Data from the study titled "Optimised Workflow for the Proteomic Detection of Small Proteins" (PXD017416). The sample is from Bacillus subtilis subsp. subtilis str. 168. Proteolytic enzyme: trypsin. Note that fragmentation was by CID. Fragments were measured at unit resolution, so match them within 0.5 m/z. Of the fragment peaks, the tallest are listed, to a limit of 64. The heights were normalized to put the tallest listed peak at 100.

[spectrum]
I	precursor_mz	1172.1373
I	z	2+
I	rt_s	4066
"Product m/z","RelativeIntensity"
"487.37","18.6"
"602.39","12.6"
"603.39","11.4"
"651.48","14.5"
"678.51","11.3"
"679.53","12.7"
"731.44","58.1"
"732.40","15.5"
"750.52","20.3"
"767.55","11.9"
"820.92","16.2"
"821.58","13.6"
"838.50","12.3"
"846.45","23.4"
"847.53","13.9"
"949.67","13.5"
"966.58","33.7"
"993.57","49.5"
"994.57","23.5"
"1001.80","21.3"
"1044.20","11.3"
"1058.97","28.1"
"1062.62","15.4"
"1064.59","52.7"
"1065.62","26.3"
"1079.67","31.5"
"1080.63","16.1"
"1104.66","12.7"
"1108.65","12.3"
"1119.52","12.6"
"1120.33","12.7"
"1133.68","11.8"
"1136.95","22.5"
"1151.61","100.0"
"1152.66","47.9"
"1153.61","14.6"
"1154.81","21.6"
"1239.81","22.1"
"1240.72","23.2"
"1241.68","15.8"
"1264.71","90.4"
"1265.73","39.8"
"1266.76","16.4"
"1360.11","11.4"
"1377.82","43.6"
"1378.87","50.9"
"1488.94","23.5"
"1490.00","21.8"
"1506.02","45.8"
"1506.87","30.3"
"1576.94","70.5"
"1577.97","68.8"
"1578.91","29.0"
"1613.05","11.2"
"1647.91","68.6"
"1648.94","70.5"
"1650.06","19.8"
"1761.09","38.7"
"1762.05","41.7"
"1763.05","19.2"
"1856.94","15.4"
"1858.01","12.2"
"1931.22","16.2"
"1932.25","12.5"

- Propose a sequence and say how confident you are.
  GAVNAGLLAAQILSAFDEDLARK
Conf.: 99%
Next best: -

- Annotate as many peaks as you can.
  y4 487.37, y5 602.39, b8-H2O 678.51, b8-NH3 679.53, y6 731.44, y6 M+1 732.40, b9-NH3 750.52, b9 767.55, b10-NH3 821.58, b10 838.50, y7 846.45, y7 M+1 847.53, b11 966.58, y8 993.57, y8 M+1 994.57, y19++ 1001.80, y20++ 1058.97, b12-NH3 1062.62, y9 1064.59, y9 M+1 1065.62, b12 1079.67, b12 M+1 1080.63, y10-H2O 1133.68, y10 1151.61, y10 M+1 1152.66, y11 1264.71, y11 M+1 1265.73, y12 1377.82, y13 1506.02, y13 M+1 1506.87, y14 1576.94, y14 M+1 1577.97, b17 1613.05, y15 1647.91, y15 M+1 1648.94, y16 1761.09, y16 M+1 1762.05, b19 1856.94, b19 M+1 1858.01, y18 1931.22, y18 M+1 1932.25

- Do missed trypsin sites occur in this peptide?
  1 found, after R22.

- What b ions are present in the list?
  b9, b10, b11, b12, b17 and b19.

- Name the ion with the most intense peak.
  The ion at m/z 1151.61 is y10, corresponding to the last 10 residues (SAFDEDLARK), charge 1+.

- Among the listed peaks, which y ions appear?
  y4, y5, y6, y7, y8, y9, y10, y11, y12, y13, y14, y15, y16, y18, y19 and y20.